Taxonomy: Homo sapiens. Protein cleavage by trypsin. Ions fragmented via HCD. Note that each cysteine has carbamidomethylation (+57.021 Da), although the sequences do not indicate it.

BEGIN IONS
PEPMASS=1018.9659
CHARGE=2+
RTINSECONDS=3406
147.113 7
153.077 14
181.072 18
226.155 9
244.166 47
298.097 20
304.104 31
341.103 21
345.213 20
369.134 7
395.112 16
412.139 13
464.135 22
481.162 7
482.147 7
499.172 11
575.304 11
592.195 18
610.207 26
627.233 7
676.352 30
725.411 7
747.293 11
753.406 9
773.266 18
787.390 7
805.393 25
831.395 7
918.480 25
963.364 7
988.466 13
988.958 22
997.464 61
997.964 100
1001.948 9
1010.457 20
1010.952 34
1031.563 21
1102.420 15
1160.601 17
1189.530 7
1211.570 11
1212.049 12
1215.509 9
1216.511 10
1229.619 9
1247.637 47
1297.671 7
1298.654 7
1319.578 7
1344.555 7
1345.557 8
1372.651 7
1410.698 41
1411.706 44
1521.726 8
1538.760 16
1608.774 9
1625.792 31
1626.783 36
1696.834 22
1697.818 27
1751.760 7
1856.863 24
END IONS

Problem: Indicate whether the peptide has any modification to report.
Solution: Yes (carbamylation on the N-terminus).

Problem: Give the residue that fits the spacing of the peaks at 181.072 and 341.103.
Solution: The gap amounts to 160.031; the matching residue is cysteine (C) with carbamidomethylation at residue mass 160.031.

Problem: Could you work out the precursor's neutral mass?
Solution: 2035.917 Da = 2 × (m/z − 1.00728).

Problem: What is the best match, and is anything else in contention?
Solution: (+43.01)-HCASQYSELLETTETPK
Probability: 99%
Competing matches: none close

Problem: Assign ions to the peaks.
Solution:
* 147.113 = y1
* 153.077 = a1
* 181.072 = b1
* 226.155 = y2-H2O
* 244.166 = y2
* 341.103 = b2
* 345.213 = y3
* 412.139 = b3
* 481.162 = b4-H2O
* 499.172 = b4
* 575.304 = y5
* 610.207 = b5-NH3
* 627.233 = b5
* 676.352 = y6
* 773.266 = b6-NH3
* 787.390 = y7-H2O
* 805.393 = y7
* 918.480 = y8
* 1010.457 = p-NH3^2
* 1010.952 = p-NH3^2+i
* 1031.563 = y9
* 1102.420 = b9-NH3
* 1160.601 = y10
* 1215.509 = b10-NH3
* 1216.511 = b10-NH3+i
* 1229.619 = y11-H2O
* 1247.637 = y11
* 1344.555 = b11-NH3
* 1345.557 = b11-NH3+i
* 1410.698 = y12
* 1411.706 = y12+i
* 1521.726 = y13-NH3
* 1538.760 = y13
* 1608.774 = y14-NH3
* 1625.792 = y14
* 1626.783 = y14+i
* 1696.834 = y15
* 1856.863 = y16